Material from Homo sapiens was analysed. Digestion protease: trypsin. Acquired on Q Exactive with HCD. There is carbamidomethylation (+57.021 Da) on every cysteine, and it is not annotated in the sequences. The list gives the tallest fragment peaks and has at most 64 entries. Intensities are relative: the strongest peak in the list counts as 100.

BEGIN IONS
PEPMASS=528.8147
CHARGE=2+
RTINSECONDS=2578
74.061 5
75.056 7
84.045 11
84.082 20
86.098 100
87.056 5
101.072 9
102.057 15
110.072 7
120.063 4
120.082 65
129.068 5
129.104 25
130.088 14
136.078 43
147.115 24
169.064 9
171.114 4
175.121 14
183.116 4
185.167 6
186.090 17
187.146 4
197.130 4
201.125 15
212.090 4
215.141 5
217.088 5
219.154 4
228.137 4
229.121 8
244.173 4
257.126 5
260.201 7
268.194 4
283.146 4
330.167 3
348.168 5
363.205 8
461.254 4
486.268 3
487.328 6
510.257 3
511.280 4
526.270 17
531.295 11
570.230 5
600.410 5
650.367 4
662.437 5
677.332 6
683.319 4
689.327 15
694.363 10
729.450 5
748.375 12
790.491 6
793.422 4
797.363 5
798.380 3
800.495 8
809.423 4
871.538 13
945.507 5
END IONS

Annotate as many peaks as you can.
y1+ +K	147.115
y2+ +L	260.201
y5+ +GGL	487.328
y6+ +L	600.410
y7+ +E	729.450
y8+ +A	800.495
y9+ +A	871.538
b2+ +GQ	186.090
b3+ +A	257.126
y1-H2O+	129.104
y1-NH3+	130.088
b2-NH3+	169.064
int(LGG)	228.137
Imm-E-H2O	84.045
Imm-K-NH3	84.082
Imm-L/I	86.098
Imm-Q	101.072
Imm-E	102.057

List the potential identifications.
1. GQAAELGGLLK | 99%

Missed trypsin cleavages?
No site was missed.

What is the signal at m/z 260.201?
m/z: 260.201 | Ion: y2+ | Description: the last 2 residues (LK), charge 1+

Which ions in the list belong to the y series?
y1, y2, y5, y6, y7, y8 and y9.

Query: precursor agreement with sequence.
The calculated value is m/z 528.8060, and the resulting error is +16.4 ppm.